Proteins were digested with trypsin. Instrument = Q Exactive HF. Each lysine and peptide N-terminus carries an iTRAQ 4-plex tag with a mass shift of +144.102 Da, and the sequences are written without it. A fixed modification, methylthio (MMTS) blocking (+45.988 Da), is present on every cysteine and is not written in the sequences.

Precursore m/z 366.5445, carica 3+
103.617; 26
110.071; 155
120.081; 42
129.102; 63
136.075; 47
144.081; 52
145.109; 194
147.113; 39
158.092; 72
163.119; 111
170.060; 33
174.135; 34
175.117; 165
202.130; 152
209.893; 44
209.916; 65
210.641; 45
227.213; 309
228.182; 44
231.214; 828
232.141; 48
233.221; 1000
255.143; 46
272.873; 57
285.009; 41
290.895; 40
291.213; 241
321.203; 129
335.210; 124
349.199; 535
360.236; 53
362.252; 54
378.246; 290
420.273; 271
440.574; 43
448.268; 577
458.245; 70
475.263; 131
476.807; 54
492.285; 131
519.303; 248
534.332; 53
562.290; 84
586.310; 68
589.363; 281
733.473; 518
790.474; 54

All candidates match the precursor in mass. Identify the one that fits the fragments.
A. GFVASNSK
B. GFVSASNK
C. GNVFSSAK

The answer is A, GFVASNSK.

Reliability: very strong
Matched peaks:
* 120.081 = Imm-F
* 145.109 = tag ion
* 174.135 = a1
* 202.130 = b1
* 291.213 = y1
* 321.203 = a2
* 349.199 = b2
* 360.236 = y2-H2O
* 378.246 = y2
* 420.273 = a3
* 448.268 = b3
* 475.263 = y3-NH3
* 492.285 = y3
* 519.303 = b4
* 562.290 = y4-NH3